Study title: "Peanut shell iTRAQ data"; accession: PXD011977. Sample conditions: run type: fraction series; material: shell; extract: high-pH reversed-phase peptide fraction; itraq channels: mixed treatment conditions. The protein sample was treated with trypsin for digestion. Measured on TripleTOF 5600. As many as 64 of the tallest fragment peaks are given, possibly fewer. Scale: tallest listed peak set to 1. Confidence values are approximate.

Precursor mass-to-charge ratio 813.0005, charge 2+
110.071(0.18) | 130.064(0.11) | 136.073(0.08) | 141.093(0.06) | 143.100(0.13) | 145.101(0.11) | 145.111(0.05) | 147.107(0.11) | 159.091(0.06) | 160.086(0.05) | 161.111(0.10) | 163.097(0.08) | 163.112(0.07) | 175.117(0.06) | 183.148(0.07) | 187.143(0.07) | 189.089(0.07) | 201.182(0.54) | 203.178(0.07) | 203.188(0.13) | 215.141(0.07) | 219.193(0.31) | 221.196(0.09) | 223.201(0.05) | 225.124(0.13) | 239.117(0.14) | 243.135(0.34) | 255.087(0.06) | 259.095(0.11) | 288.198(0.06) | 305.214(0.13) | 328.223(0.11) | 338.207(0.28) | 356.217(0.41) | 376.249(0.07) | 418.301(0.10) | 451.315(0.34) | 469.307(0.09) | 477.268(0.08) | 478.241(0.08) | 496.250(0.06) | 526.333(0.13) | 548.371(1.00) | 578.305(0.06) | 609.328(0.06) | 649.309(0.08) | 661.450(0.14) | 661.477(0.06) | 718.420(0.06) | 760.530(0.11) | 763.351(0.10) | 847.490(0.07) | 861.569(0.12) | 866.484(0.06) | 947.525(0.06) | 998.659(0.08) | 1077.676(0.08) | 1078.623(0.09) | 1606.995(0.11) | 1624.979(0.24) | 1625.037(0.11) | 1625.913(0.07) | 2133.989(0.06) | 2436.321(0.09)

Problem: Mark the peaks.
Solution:
y1 +K[+304.2054]: 451.315
y2 +P: 548.371
y3 +I: 661.450
y4 +V: 760.530
y5 +T: 861.569
b2 +[+42.0106]-VT: 243.135
b3 +I: 356.217
b4 +L: 469.307
b5 +G: 526.333
b2-H2O: 225.124
b3-H2O: 338.207
a2: 215.141
a3: 328.223
imm. H: 110.071
intact tag: 305.214

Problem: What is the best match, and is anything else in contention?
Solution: [+42.0106]-VTILGTHTVIPK[+304.2054] (prob. 99%)